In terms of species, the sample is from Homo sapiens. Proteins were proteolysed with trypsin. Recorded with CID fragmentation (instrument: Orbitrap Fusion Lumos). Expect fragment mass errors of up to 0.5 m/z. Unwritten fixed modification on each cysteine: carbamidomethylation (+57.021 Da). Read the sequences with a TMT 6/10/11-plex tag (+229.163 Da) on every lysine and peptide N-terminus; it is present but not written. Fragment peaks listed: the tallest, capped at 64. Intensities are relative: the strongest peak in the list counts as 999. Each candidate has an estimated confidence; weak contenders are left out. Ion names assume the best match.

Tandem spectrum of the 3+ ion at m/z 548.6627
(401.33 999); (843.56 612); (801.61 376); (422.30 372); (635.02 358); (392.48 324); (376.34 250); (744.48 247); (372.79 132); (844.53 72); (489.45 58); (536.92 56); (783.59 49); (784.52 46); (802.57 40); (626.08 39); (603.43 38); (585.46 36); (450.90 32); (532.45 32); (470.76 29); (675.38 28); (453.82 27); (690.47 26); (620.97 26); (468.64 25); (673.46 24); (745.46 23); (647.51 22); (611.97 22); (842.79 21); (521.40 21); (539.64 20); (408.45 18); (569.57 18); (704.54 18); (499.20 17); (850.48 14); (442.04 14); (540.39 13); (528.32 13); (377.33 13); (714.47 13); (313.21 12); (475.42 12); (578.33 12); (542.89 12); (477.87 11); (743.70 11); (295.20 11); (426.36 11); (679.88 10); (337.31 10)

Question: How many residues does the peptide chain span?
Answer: Length: 12 residues.

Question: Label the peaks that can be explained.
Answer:
  376.34 y_1 +K
  489.45 y_2 +L
  603.43 y_3 +N
  801.61 y_5 +PT
  401.33 y_5++
  450.90 y_6++ +V
  673.46 b_5
  744.48 b_6 +A
  372.79 b_6++
  843.56 b_7 +V
  422.30 b_7++
  521.40 b_9++ +PT
  635.02 b_11++ +NL
  783.59 y_5-H2O
  377.33 y_1 iso1
  745.46 b_6 iso1
  802.57 y_5 iso1
  844.53 b_7 iso1

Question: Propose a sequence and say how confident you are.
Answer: DLASGAVPTNLK, 99%

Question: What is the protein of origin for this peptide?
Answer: Microtubule-associated protein 1A (MAP1A, P78559), residues 298 to 309.

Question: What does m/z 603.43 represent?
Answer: The signal at m/z 603.43 is annotated y_3: the last 3 residues (NLK), charge 1+.

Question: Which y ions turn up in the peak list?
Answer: y1, y2, y3, y5 and y6.

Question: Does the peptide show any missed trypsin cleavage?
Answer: There are none.